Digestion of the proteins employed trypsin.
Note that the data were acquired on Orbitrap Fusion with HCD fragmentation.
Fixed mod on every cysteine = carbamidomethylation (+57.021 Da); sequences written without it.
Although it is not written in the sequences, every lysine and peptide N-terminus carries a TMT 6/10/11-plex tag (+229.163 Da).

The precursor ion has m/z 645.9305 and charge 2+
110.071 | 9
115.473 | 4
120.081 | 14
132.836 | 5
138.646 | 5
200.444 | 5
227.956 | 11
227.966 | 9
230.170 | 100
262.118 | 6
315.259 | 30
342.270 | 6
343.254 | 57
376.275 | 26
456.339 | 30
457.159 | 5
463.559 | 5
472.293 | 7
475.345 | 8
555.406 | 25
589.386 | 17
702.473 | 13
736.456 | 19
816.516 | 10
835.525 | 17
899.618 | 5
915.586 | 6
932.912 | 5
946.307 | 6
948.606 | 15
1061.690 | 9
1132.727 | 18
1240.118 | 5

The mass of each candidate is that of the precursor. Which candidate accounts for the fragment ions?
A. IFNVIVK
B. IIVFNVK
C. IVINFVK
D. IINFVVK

The answer is IIVFNVK, option B. Counting the matched b and y ions gives 6 for A, 12 for B, 8 for C and 8 for D.

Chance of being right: 99%
Marked peaks: 120.08 imm(F), 230.17 cleaved tag, 262.12 int. FN, 315.26 a1, 343.25 b1, 376.28 y1, 456.34 b2, 475.35 y2, 555.41 b3, 589.39 y3, 702.47 b4, 736.46 y4, 816.52 b5, 835.53 y5, 915.59 b6, 948.61 y6